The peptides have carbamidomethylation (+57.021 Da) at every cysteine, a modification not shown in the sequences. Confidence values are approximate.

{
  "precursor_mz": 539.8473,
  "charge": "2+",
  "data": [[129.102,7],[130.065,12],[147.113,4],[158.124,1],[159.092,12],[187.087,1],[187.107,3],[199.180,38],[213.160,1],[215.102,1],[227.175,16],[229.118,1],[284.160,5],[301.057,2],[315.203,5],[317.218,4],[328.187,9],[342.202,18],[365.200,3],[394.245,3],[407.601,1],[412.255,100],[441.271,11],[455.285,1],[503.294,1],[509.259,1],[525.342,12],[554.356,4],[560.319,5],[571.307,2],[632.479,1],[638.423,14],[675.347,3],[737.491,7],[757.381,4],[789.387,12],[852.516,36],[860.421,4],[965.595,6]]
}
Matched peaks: 129.102 -> y1-H2O+, 147.113 -> y1+, 187.107 -> y2-NH3+, 199.180 -> a2+, 227.175 -> b2+, 852.516 -> y7+, 965.595 -> y8+
Putative IDs:
- ILKIHRNGK, probable, 90%
Elemental formula: C48H87N17O11 | Theoretical neutral mass: 1077.6771 Da | Measured neutral mass: 1077.680 Da

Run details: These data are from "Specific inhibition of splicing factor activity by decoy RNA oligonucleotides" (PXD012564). Sample organism: Homo sapiens. The sample: strain: HEK293; material: nuclear extract; extract: biotinylated RNA oligonucleotide pull-down. Digestion was done with trypsin. Instrument: Q Exactive. Multiply charged fragments may be listed at their singly charged m/z, since the data were charge-deconvoluted.